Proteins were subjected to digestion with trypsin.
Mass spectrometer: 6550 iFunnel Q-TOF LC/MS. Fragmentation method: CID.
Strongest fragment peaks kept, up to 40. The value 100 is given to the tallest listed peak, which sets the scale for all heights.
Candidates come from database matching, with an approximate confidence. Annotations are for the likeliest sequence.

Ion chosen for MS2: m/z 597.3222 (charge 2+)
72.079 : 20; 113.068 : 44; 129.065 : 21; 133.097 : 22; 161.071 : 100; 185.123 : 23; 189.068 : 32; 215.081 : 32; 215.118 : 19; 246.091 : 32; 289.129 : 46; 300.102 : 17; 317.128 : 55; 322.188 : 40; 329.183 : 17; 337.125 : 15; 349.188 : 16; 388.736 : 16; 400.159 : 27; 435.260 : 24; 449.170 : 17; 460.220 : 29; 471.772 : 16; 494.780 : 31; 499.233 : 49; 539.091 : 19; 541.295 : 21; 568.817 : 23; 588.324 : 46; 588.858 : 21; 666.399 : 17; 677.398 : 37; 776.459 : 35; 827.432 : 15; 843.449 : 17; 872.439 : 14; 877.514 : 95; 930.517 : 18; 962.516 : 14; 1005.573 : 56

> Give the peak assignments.
72.079 = imm(V), 129.065 = internal GA, 189.068 = b2, 246.091 = b3, 317.128 = b4, 322.188 = y2, 329.183 = internal GATV, 388.736 = y6(2+), 494.780 = y9-NH3(2+), 499.233 = b6-H2O, 677.398 = y5, 776.459 = y6, 877.514 = y7, 1005.573 = y9

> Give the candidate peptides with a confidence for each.
GMGATVELLFR (confidence 0.99)